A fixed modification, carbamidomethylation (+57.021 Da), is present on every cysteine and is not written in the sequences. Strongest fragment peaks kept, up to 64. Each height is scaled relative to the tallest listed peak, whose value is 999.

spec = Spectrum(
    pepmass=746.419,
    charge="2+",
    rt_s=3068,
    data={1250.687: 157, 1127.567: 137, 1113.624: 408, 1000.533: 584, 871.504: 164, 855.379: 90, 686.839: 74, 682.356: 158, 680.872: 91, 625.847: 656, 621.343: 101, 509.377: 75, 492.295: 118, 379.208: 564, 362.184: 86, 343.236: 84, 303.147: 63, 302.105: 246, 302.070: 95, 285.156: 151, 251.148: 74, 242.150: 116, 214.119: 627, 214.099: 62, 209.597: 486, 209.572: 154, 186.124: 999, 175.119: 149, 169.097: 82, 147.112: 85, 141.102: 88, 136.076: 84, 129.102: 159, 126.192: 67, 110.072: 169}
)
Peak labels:
immonium H 110.072
y1 175.119
b2 242.150
b3-NH3 362.184
b3 379.208
b4 492.295
b5 621.343
y11²⁺ 625.847
y12-H2O²⁺ 680.872
y8 871.504
y9 1000.533
y10 1113.624
y11 1250.687
Putative peptide: IQHIETSQGPILR (fairly confident)
Explained intensity: 45%
Bonds covered: 5 of 12
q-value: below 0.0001
Source protein: YdbS-like PH domain-containing protein (BSQ49_00530, A0A3Q8CL12)
Position in protein: 107-119
Species: Liquorilactobacillus hordei
Stretches of unproven order: I1-Q2, T6-L12

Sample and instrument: The sample: organism: Liquorilactobacillus hordei; strain: TMW 1.1822; material: whole culture cells; treatment: none (single culture); time: 10 hour; medium: water kefir medium. Proteolysis: trypsin. Measured on Q Exactive HF (HCD).